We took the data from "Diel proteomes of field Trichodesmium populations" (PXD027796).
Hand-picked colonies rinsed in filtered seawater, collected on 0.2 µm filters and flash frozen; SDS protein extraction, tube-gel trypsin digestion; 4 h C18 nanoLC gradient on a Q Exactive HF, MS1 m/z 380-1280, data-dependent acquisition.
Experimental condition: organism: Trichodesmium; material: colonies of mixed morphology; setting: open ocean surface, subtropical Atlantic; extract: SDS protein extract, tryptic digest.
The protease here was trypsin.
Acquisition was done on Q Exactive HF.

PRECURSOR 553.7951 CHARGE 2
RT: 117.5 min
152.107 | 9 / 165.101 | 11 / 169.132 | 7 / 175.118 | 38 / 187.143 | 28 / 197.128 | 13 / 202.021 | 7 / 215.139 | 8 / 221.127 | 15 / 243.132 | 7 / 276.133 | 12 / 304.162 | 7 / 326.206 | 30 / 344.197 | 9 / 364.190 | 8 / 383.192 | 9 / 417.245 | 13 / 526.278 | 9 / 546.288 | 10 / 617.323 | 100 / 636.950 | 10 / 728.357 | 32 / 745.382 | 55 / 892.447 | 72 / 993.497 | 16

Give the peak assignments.
175.118 is y1, 187.143 is a2, 197.128 is b2-H2O, 215.139 is b2, 243.132 is internal EL, 276.133 is internal FQ, 304.162 is y2, 344.197 is b3-H2O, 364.190 is y6-H2O++, 417.245 is y3, 546.288 is y4, 617.323 is y5, 728.357 is y6-NH3, 745.382 is y6, 892.447 is y7, 993.497 is y8

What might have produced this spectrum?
{"LTFQAELER": "almost certain, 99%"}

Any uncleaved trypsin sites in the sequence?
None were missed.

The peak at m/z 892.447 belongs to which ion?
Ion: y7. m/z: 892.447. Corresponds to the last 7 residues (FQAELER), charge 1+.

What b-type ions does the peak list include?
b2.

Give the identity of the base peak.
The annotation at m/z 617.323 is y5, which stands for the last 5 residues (AELER), charge 1+.